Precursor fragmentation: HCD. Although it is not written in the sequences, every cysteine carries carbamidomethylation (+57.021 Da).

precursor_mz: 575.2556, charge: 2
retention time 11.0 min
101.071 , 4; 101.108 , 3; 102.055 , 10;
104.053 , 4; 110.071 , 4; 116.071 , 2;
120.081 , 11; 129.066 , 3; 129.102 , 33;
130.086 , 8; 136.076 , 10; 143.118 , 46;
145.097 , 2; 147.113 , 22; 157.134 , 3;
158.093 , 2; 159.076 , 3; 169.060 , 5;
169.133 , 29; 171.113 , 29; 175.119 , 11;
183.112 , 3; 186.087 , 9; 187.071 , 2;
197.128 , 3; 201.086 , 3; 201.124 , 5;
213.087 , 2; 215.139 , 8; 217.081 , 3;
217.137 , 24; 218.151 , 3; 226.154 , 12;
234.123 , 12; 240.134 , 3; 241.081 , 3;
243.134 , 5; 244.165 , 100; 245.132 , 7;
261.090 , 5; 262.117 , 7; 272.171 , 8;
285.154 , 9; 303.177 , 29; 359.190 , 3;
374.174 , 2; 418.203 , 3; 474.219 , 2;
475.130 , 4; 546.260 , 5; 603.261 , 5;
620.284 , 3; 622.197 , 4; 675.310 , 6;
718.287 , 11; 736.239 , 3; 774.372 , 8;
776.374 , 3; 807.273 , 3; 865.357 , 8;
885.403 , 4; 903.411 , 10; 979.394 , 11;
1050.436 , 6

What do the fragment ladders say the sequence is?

Precursor at m/z 575.2556 and 2+, hence neutral mass 1148.497 Da.

y series (read from the C-terminus; start 19.018, water plus a proton):
y1 147.113: +128.095 = K
y2 244.165: +97.052 = P
y3 359.190: +115.025 = D
y4 474.219: +115.029 = a gap consistent with D
y5 603.261: +129.042 = E
y6 718.287: +115.026 = D
y7 865.357: +147.070 = F
y8 979.394: +114.037 = N
y9 1050.436: +71.042 = A
End of the y ladder to MH+: 99.07 = V

b ladder as read from the N-terminus, with a proton (1.007) as the base:
b2 171.113: +170.106 = perhaps A + V, or G + L/I (order unknown)
b3 285.154: +114.041 = N

Sequence with mass gaps: VANFDE(115.029 Da)DPK.

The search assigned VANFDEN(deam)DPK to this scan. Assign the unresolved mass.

115.029 Da is N(deam), whose residues add up to 115.027.
The whole peptide comes to 1148.499 Da, against 1148.497 measured.

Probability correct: 99%
Fragment assignments:
ion	m/z
y2	244.165
a2	143.118
y1-H2O	129.102
b2	171.113
y1	147.113
y2-H2O	226.154
internal-NF-CO	234.123
immonium F	120.081
y6	718.287
y8	979.394
immonium E	102.055
b3	285.154
internal-AN	186.087
y7	865.357
y1-NH3	130.086
internal-NF	262.117
y9	1050.436
y5	603.261
internal-DEN(deam)D	475.130
y3	359.190
immonium K	101.108
y4	474.219
internal-AN-CO	158.093
internal-DP	213.087
Likely also present: LMEVEQDQR [z=2] - y1 175.119, b2 245.132, y2 303.177, b3 374.174, y3 418.203, y4 546.260, y6 774.372, y7 903.411